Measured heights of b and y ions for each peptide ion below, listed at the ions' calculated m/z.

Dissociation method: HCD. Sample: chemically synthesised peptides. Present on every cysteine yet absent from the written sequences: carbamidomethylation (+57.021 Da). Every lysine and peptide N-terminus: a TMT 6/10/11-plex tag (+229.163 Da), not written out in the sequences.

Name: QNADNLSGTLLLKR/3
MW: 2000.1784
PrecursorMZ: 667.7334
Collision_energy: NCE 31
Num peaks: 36
175.119 549 y_1
266.692 20 y_2^2
323.234 30 y_3^2
358.229 410 b_1
379.776 40 y_4^2
436.318 70 y_5^2
472.272 180 b_2
486.842 60 y_6^2
532.377 60 y_2
543.309 160 b_3
558.869 120 y_8^2
615.411 80 y_9^2
645.461 110 y_3
658.336 779 b_4
672.432 999 y_10^2
729.946 120 y_11^2
758.545 120 y_4
765.464 170 y_12^2
772.379 599 b_5
822.486 599 y_13^2
871.629 90 y_5
885.463 220 b_6
914.041 729 b_13^2
972.495 100 b_7
972.677 30 y_6
1029.516 70 b_8
1029.698 140 y_7
1116.730 260 y_8
1130.564 120 b_9
1229.814 30 y_9
1243.648 80 b_10
1343.857 30 y_10
1356.732 30 b_11
1458.884 30 y_11
1469.816 40 b_12
1529.921 30 y_12

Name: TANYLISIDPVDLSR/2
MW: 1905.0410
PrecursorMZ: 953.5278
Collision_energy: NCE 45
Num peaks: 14
175.119 739 y_1
262.151 170 y_2
331.218 539 b_1
375.235 859 y_3
402.255 350 b_2
490.262 70 y_4
516.298 869 b_3
589.330 30 y_5
679.361 649 b_4
686.383 999 y_6
792.445 340 b_5
905.529 80 b_6
992.561 40 b_7
1220.672 20 b_9

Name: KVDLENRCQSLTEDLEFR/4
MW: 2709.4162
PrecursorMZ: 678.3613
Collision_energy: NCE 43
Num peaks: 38
175.119 579 y_1
294.218 160 b_1^2
322.187 999 y_2
343.752 50 b_2^2
401.265 839 b_3^2
438.603 50 b_7^3
451.230 70 y_3
457.807 110 b_4^2
491.946 20 b_8^3
522.329 200 b_5^2
534.633 30 b_9^3
563.643 80 b_10^3
564.314 559 y_4
579.350 100 b_6^2
587.428 50 b_1
601.338 40 b_11^3
635.021 40 b_12^3
657.401 20 b_7^2
678.035 40 b_13^3
679.341 170 y_5
716.377 190 b_14^3
737.416 30 b_8^2
801.523 50 b_3
808.384 80 y_6
834.394 60 y_13^2
844.961 30 b_10^2
901.503 20 b_11^2
909.431 130 y_7
955.457 60 y_15^2
1016.549 20 b_13^2
1022.515 60 y_8
1043.650 20 b_5
1062.505 10 y_17^2
1074.062 80 b_14^2
1109.547 60 y_9
1157.693 20 b_6
1237.606 20 y_10
1397.637 20 y_11

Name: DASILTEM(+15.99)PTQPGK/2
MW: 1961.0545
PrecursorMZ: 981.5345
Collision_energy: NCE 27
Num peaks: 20
345.197 130 b_1
376.276 80 y_1
416.234 90 b_2
433.297 20 y_2
503.266 140 b_3
530.350 999 y_3
616.350 270 b_4
658.409 70 y_4
729.434 260 b_5
759.456 20 y_5
830.482 120 b_6
856.509 350 y_6
959.525 240 b_7
1003.544 90 y_7
1106.560 130 b_8
1132.587 30 y_8
1233.635 60 y_9
1304.661 20 b_10
1346.719 40 y_10
1432.719 70 b_11

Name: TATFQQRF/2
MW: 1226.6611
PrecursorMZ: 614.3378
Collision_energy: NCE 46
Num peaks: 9
166.086 160 y_1
322.187 80 y_2
331.218 320 b_1
402.255 450 b_2
503.303 999 b_3
650.371 300 b_4
778.430 220 b_5
826.421 110 y_6
897.458 80 y_7

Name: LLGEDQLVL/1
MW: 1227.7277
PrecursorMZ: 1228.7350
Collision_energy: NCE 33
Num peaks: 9
343.254 470 b_1
456.338 410 b_2
513.360 150 b_3
642.402 270 b_4
757.429 999 b_5
885.488 779 b_6
886.488 30 y_8
998.572 719 b_7
1097.640 410 b_8